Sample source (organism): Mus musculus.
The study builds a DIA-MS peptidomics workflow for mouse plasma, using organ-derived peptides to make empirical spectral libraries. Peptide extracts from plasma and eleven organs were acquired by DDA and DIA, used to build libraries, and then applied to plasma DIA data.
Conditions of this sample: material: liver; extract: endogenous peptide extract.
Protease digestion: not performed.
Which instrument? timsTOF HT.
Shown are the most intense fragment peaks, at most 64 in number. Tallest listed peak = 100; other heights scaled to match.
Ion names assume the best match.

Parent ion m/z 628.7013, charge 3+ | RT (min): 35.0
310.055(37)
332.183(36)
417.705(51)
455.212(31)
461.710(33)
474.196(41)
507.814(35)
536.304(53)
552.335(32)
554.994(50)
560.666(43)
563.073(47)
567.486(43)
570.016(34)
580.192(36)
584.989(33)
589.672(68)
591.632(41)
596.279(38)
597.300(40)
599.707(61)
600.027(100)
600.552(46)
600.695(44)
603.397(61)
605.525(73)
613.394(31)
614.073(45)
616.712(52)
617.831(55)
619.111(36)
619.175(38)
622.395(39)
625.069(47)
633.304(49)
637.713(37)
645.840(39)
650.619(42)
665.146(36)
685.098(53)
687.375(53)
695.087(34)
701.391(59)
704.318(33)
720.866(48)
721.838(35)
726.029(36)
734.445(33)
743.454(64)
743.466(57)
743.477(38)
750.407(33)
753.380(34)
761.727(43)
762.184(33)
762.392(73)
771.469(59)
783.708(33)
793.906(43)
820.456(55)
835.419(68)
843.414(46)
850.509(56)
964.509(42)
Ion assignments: y11++ = 622.395; y13++ = 743.454; y15++ = 850.509; y11-H2O++ = 613.394; y13-H2O++ = 734.445
Potential peptides: {"SPDVLEIEFKKGVPVKV": 0.60, "another sequence or form": 0.40}